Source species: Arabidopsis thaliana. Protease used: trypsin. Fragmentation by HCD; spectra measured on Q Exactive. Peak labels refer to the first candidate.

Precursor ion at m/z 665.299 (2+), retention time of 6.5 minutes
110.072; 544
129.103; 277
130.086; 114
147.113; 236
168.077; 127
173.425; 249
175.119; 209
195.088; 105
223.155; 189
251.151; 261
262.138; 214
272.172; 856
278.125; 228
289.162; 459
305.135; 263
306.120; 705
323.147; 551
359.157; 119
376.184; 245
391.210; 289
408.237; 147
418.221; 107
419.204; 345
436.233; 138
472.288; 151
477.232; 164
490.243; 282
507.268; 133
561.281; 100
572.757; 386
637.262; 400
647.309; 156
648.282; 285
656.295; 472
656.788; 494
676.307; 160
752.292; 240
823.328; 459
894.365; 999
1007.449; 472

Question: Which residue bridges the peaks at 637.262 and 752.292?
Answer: For a gap of 115.030, the match is aspartate (D), with residue mass 115.027.

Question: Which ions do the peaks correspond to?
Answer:
y1 +K 147.113
y2 +D 262.138
y3 +N 376.184
y4 +T 477.232
y5 +C(cam) 637.262
y6 +D 752.292
y7 +A 823.328
y8 +A 894.365
y9 +L 1007.449
y10²⁺ +H 572.757
b3 +QGH 323.147
b4 +L 436.233
b5 +A 507.268
y1-H2O 129.103
y1-NH3 130.086
y3-NH3 359.157
b2-H2O 168.077
b3-H2O 305.135
b3-NH3 306.120
b4-H2O 418.221
b4-NH3 419.204
b5-NH3 490.243
b6-NH3 561.281
b7-NH3 676.307
a4 408.237
precursor-H2O²⁺ 656.295
precursor-NH3²⁺ 656.788
int(GH) 195.088
int(HL-CO) 223.155
int(HL) 251.151
Imm-H 110.072

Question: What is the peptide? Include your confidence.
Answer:
1. QGHLAADC(cam)TNDK, confident, 99%

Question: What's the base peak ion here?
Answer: That's y8 at m/z 894.365, in other words the last 8 residues (AADCTNDK), charge 1+.

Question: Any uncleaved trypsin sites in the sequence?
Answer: No.

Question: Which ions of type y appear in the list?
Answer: y1, y2, y3, y4, y5, y6, y7, y8, y9 and y10.

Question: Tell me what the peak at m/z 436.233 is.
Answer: The ion observed at m/z 436.233 is b4. It represents the first 4 residues (QGHL), charge 1+.